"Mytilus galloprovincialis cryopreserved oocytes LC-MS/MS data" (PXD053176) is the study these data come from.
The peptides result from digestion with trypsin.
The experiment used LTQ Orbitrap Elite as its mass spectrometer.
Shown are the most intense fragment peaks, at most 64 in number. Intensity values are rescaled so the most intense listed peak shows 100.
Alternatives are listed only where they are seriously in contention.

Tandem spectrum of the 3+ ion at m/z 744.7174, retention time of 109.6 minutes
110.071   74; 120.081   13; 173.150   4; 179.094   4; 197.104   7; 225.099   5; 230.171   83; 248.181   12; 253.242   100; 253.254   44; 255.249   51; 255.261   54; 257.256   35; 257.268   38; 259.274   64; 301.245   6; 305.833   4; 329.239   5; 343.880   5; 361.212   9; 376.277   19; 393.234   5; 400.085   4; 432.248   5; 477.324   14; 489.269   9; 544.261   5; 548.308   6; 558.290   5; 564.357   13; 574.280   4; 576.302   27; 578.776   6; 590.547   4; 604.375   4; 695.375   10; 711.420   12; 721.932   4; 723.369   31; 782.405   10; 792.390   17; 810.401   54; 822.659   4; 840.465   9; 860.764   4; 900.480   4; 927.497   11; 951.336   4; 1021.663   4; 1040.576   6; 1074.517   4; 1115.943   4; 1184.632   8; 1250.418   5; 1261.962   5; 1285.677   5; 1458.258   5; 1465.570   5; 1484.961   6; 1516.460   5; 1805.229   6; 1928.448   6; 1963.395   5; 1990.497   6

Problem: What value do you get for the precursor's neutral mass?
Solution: 2231.130 Da, where the mass equals 3 times (m/z − 1.00728).

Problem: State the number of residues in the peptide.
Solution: Residue count: 17.

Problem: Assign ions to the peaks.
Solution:
110.071	imm. H
120.081	imm. F
230.171	tag ion
361.212	b1
376.277	y1
432.248	b2
477.324	y2
489.269	b3
544.261	b9-H2O²⁺
548.308	a4
558.290	b4-H2O
564.357	y3
576.302	b4
695.375	a5
711.420	y4
723.369	b5
782.405	a6
792.390	b6-H2O
810.401	b6
840.465	y5
927.497	y6
1040.576	y7
1184.632	y9
1285.677	y10

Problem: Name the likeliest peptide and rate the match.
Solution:
#1 (tmt)-MAGSFSHTGSLSEFSTK(tmt) [confident, 99%]

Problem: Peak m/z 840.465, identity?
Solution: Peak at m/z 840.465, assigned y5: the last 5 residues (EFSTK), charge 1+.

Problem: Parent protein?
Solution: Vitellogenin domain-containing protein (MGAL_10B060088, A0A8B6F476), residues 2723 to 2739.

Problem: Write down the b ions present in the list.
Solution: b1, b2, b3, b4, b5 and b6.